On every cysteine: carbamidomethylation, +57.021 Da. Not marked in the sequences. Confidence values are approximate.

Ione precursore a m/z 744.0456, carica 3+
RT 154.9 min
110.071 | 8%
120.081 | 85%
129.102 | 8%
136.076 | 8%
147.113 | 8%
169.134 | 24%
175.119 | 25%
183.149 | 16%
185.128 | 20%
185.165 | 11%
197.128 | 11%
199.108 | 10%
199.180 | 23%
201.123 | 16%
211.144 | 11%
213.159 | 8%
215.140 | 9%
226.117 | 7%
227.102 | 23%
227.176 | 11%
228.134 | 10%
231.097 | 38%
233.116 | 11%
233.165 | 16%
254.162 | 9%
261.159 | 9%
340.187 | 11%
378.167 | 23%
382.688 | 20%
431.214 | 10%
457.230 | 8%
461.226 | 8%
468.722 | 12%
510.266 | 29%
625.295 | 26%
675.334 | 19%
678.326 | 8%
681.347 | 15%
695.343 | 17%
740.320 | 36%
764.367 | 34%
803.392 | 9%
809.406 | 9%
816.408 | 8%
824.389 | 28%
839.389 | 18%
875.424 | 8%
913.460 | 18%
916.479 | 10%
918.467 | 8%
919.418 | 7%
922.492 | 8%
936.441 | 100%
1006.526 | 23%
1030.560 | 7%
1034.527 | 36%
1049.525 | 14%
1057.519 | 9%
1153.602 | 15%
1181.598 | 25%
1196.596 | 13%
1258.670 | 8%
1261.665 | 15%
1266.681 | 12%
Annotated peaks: 175.12: y1+ +R, 510.27: y4+ +TSF, 625.30: y5+ +D, 740.32: y6+ +D, 839.39: y7+ +V, 936.44: y8+ +P, 468.72: y8++, 1049.53: y9+ +L, 1196.60: y10+ +F, 824.39: b7+, 461.23: b8++ +P, 1034.53: b9+ +I, 1181.60: b10+ +F, 919.42: y8-NH3+, 1006.53: a9+, 1153.60: a10+, 169.13: internal PV-CO, 183.15: internal PI-CO, 197.13: internal PV, 199.11: internal PT, 211.14: internal PI, 226.12: internal PQ, 233.17: internal IF-CO, 261.16: internal IF, 120.08: F immonium
Proposed peptides:
1. [Acetyl]-RPTPQDSPIFLPVDDTSFR [99%]
Mass error: +3.8 ppm
Explained intensity: 54%
Backbone bonds with an ion: 10 of 18
Stretches of unproven order: R1-S7, T16-F18

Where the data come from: Sampled organism(s): Homo sapiens. Deep proteomic profiling of 40 formalin-fixed paraffin-embedded breast tumours of three subtypes (oestrogen/progesterone receptor positive, Her2 positive and triple negative) to find subtype-specific protein networks and a predictive protein signature. Each tumour was spiked with a heavy-labelled super-SILAC mix of breast cell lines and fractionated into about six peptide fractions. The super-SILAC mix was also run alone. Sample conditions: material: breast tumour tissue (FFPE) spiked with super-SILAC mix. The protease used was trypsin. Peptides were fragmented with HCD.